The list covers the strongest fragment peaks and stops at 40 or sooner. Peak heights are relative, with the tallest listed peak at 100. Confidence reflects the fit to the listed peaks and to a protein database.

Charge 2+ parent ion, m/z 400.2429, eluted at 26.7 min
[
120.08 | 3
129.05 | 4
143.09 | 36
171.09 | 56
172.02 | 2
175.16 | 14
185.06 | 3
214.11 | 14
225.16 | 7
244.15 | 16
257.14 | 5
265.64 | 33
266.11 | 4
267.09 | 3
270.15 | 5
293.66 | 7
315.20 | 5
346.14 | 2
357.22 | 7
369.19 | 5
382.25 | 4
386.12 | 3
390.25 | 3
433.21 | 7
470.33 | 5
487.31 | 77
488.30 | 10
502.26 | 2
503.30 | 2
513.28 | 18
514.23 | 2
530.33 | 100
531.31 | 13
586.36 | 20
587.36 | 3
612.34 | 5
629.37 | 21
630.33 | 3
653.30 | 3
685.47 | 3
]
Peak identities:
mz,ion
175.16,y1 +R
346.14,y2 +K(+43.01)
433.21,y3 +S
530.33,y4 +P
265.64,y4(2+)
629.37,y5 +V
315.20,y5(2+)
171.09,b2 +AV
270.15,b3 +V
513.28,y4-NH3
612.34,y5-NH3
143.09,a2
514.23,y4-NH3 iso1
531.31,y4 iso1
630.33,y5 iso1
Possible identities:
1) AVVPSK(+43.01)R (medium)
2) (+43.01)-AVVPSKR (very low)
Positional isomers that this scan does not fully resolve.
Observed mass: 798.471 Da

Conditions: The origin of the sample is Homo sapiens. Digested with trypsin. Instrument = Orbitrap Fusion Lumos; fragmentation = HCD. Expect fragment mass errors of up to 0.5 m/z.